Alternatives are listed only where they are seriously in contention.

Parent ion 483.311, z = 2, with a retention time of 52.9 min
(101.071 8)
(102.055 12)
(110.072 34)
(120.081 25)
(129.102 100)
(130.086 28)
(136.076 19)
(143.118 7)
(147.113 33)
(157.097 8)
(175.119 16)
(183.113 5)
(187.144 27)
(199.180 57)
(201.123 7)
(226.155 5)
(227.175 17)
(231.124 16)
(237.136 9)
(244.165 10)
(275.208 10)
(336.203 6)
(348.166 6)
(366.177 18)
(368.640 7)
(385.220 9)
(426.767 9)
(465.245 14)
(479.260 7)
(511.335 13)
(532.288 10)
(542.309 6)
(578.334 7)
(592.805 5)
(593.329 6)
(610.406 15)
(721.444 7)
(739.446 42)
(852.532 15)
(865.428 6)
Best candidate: LLEVHVKK [very high, 99%]
Explained intensity: 67%
Peaks accounted for:
(101.071 8) unknown
(102.055 12) imm(E)
(110.072 34) imm(H)
(120.081 25) unknown
(129.102 100) y1-H2O
(130.086 28) y1-NH3
(136.076 19) unknown
(143.118 7) unknown
(147.113 33) y1
(157.097 8) unknown
(175.119 16) unknown
(183.113 5) unknown
(187.144 27) unknown
(199.180 57) a2
(201.123 7) unknown
(226.155 5) unknown
(227.175 17) b2
(231.124 16) unknown
(237.136 9) int VH
(244.165 10) unknown
(275.208 10) y2
(336.203 6) int VHV
(348.166 6) int EVH-H2O
(366.177 18) int EVH
(368.640 7) unknown
(385.220 9) unknown
(426.767 9) y7++
(465.245 14) int EVHV
(479.260 7) int LEVH
(511.335 13) y4
(532.288 10) unknown
(542.309 6) unknown
(578.334 7) unknown
(592.805 5) unknown
(593.329 6) unknown
(610.406 15) y5
(721.444 7) unknown
(739.446 42) y6
(852.532 15) y7
(865.428 6) unknown

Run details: Species: Homo sapiens. Experimental condition: material: ejaculated spermatozoa. Proteolysis was carried out with trypsin. These are HCD spectra.